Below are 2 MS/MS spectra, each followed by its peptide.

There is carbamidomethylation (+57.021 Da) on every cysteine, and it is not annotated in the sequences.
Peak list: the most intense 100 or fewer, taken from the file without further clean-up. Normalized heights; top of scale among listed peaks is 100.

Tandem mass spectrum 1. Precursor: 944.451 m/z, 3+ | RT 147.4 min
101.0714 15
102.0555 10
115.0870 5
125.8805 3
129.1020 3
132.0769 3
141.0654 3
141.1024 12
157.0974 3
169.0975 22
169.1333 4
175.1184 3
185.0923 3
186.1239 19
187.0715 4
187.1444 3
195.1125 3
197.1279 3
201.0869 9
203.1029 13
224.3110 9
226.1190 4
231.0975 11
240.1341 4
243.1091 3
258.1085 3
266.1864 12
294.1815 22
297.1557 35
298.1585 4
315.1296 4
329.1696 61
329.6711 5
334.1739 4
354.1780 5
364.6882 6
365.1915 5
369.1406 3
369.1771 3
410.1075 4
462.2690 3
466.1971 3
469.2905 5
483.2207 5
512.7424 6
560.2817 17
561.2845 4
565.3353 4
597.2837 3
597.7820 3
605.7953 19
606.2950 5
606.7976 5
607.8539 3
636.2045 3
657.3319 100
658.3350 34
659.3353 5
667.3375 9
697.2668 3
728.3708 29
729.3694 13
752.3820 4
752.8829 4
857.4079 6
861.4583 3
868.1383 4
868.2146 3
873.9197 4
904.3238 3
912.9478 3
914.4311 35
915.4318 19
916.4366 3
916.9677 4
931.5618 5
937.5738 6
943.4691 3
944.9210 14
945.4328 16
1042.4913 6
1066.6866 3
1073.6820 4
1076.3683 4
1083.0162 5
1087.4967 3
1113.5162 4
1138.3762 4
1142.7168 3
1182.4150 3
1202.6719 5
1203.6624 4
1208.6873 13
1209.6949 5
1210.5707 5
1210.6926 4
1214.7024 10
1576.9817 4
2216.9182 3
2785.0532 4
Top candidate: (+42.01)-PPAAEELPGSHAEPPVPAQGEAPGEQAR 90%
Mods: acetylation on the N-terminus
Explained intensity: 67%
Assigned peaks:
mz,ion
101.0714,Q immonium
102.0555,E immonium
141.1024,int(PA-CO)
169.0975,int(PA)
169.1333,int(PV-CO)
175.1184,y1
187.0715,int(GE)
195.1125,int(PP)
197.1279,int(PV)
201.0869,int(AE)
226.1190,int(APG)
240.1341,int(PAA)
258.1085,int(EQ)
294.1815,int(PPV)
297.1557,int(PAQ)
298.1585,int(PAQ)+i
315.1296,int(QGE)
329.1696,y6^2
329.6711,y6^2+i
354.1780,int(PAQG)
364.6882,y7^2
365.1915,y7^2+i
369.1771,int(PAAE)
462.2690,int(PPVPA)
483.2207,int(PAQGE)
512.7424,y10-H2O^2
560.2817,y5
561.2845,y5+i
597.2837,y12-NH3^2
597.7820,y12-NH3^2+i
605.7953,y12^2
606.2950,y12^2+i
606.7976,y12^2+2i
657.3319,y6
658.3350,y6+i
659.3353,y6+2i
728.3708,y7
729.3694,y7+i
752.3820,y15^2
752.8829,y15^2+i
857.4079,y8
914.4311,y9
915.4318,y9+i
916.4366,y9+2i
1042.4913,y10
1113.5162,y11
1210.5707,y12

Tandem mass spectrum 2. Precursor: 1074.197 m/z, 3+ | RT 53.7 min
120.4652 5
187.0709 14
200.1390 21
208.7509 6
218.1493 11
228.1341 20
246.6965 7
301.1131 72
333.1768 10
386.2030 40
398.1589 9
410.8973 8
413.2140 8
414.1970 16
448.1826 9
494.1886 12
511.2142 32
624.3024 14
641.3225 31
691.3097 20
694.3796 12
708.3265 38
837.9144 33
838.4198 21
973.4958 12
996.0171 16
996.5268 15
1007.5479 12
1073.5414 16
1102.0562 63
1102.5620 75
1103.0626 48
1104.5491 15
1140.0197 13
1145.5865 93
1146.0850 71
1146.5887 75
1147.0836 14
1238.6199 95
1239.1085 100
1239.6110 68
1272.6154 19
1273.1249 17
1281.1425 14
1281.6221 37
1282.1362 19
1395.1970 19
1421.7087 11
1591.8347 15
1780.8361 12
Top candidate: ENINICWSPDGQTIAVGNKDDVVTFIDAK at M+1 85% or other 15%
Mods: only the fixed ones
Explained intensity: 55%
Assigned peaks:
mz,ion
187.0709,int(DA)
200.1390,y2-H2O
218.1493,y2
228.1341,int(NI)
301.1131,int(DGQ)
333.1768,y3
694.3796,y6
996.0171,y19^2
996.5268,y19^2+i
1007.5479,y9
1102.0562,y21^2
1102.5620,y21^2+i
1103.0626,y21^2+2i
1104.5491,y10-H2O
1145.5865,y22^2
1146.0850,y22^2+i
1146.5887,y22^2+2i
1147.0836,y22^2+3i
1238.6199,y23^2
1421.7087,y13
1591.8347,y15
1780.8361,b16-H2O

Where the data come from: Organism of origin: Homo sapiens. The fragmentation method was HCD.